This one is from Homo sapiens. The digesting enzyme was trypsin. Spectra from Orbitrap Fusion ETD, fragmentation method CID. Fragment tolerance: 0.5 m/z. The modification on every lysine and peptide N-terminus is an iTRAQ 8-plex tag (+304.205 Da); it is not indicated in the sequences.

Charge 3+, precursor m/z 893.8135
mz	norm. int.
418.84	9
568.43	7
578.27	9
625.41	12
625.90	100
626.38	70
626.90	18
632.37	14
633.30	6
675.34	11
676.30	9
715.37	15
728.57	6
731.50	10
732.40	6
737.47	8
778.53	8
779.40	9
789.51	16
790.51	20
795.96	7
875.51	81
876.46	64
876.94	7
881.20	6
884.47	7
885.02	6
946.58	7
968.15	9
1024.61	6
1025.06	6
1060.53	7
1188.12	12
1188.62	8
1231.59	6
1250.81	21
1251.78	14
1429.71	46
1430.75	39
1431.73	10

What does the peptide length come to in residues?
18 residues.

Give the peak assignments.
632.37 [y6], 1429.71 [y13], 715.37 [y13^2+], 737.47 [b1 +K], 418.84 [b2^2+ +V], 568.43 [b4^2+ +WL], 1250.81 [b5 +D], 625.90 [b5^2+], 731.50 [b7^2+ +PN], 795.96 [b8^2+ +E], 968.15 [b11^2+ +TNE], 1024.61 [b12^2+ +I], 1060.53 [b13^2+ +A], 633.30 [y6 M+1], 1251.78 [b5 M+1], 1430.75 [y13 M+1]

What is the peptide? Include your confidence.
KVWLDPNETNEIANANSR (99%)

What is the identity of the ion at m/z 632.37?
The peak at m/z 632.37 is assigned to y6, which represents the last 6 residues (ANANSR), charge 1+.

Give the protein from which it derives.
Large ribosomal subunit protein eL19 (RPL19, P84098), residues 21 to 38.

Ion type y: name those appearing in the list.
y6 and y13.

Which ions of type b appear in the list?
b1, b2, b4, b5, b7, b8, b11, b12 and b13.